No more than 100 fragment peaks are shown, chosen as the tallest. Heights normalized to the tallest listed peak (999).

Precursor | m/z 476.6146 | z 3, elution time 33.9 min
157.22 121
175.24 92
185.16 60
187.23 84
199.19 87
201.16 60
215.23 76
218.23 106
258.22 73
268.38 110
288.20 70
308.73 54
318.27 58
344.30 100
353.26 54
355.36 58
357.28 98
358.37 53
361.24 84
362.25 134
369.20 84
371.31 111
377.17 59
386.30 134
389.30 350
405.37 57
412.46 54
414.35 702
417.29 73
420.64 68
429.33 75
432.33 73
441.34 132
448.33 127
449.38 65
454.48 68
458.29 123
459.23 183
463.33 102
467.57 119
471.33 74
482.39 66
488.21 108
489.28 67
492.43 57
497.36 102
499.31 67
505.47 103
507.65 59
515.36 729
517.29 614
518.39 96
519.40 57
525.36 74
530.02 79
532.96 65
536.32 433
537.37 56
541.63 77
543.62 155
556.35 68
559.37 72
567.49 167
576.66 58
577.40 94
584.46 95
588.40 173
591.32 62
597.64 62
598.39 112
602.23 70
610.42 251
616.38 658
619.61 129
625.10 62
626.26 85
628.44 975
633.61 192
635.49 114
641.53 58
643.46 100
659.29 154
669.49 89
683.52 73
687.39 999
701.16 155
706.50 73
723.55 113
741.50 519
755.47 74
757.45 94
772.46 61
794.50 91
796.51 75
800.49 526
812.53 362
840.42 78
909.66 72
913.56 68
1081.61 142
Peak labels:
* 201.16 = y2-NH3
* 218.23 = y2
* 258.22 = y5++
* 308.73 = b6++
* 344.30 = b7++
* 369.20 = b4-NH3
* 371.31 = y7++
* 386.30 = b4
* 414.35 = y4
* 497.36 = y5-H2O
* 515.36 = y5
* 517.29 = b5
* 518.39 = b5 iso1
* 556.35 = b11++
* 588.40 = a6
* 598.39 = b6-H2O
* 610.42 = y6-H2O
* 616.38 = b6
* 628.44 = y6
* 687.39 = b7
* 723.55 = y7-H2O
* 741.50 = y7
* 800.49 = b8
* 812.53 = y8
* 913.56 = b9
Peptide call: KADAMVALLTPVAK
Certainty: 99%
PTMs: none
Formula: C64H114N16O18S
Monoisotopic mass: 1426.8218 Da
Precursor error: +0.1 ppm
Share of listed intensity explained: 52%
Bonds covered: 9 of 13
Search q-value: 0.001
Neutral mass: 1426.822 Da
Residues the ladder does not order: K1-A4, A13-K14

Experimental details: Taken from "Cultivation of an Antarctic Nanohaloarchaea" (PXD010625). Conditions of this sample: run type: fraction series; organism: Candidatus Nanohaloarchaeum antarcticus with Halorubrum lacusprofundi (enrichment co-culture); material: cells (whole cell protein extract); extract: SDS-PAGE gel slice, in-gel trypsin digest; fraction: gel slice 52-95 kDa. Digestion: trypsin. The spectra were recorded on Orbitrap Fusion Lumos. The fragment scans are low resolution (about ±0.5 m/z).